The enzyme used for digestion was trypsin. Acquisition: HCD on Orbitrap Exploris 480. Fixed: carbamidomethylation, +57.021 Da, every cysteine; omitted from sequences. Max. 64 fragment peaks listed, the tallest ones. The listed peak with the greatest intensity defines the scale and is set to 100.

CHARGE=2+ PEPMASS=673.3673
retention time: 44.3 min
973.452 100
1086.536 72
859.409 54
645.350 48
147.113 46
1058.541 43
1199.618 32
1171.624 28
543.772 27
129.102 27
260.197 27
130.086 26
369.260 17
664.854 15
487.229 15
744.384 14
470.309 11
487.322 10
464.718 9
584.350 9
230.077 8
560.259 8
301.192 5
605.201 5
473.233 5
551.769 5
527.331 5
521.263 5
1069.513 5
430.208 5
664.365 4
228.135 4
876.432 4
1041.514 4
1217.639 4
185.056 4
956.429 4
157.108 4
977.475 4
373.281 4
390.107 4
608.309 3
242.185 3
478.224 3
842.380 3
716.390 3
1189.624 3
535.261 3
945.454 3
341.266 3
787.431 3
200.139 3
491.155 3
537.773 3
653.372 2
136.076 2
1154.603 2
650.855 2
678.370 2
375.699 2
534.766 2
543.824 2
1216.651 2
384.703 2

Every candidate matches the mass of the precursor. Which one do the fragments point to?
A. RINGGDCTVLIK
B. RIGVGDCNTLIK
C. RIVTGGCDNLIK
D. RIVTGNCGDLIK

Answer: C (RIVTGGCDNLIK). Matched b and y ion counts: 9 for A, 9 for B, 19 for C and 14 for D.

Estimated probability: 0.99
What each peak is:
m/z 147.113: y1 +K
m/z 260.197: y2 +I
m/z 373.281: y3 +L
m/z 487.322: y4 +N
m/z 876.432: y8
m/z 977.475: y9 +T
m/z 1189.624: y11 +IV
m/z 369.260: b3 +RIV
m/z 470.309: b4 +T
m/z 527.331: b5 +G
m/z 584.350: b6 +G
m/z 744.384: b7 +C
m/z 859.409: b8 +D
m/z 430.208: b8(2+)
m/z 973.452: b9 +N
m/z 487.229: b9(2+)
m/z 1086.536: b10 +L
m/z 543.772: b10(2+)
m/z 1199.618: b11 +I
m/z 129.102: y1-H2O
m/z 130.086: y1-NH3
m/z 242.185: y2-H2O
m/z 1171.624: y11-H2O
m/z 842.380: b8-NH3
m/z 956.429: b9-NH3
m/z 478.224: b9-H2O(2+)
m/z 1069.513: b10-NH3
m/z 534.766: b10-H2O(2+)
m/z 535.261: b10-NH3(2+)
m/z 341.266: a3
m/z 716.390: a7
m/z 945.454: a9
m/z 1058.541: a10
m/z 664.365: p-H2O(2+)
m/z 664.854: p-NH3(2+)
m/z 200.139: internal NL-CO
m/z 228.135: internal NL
m/z 230.077: internal DN
m/z 390.107: internal CDN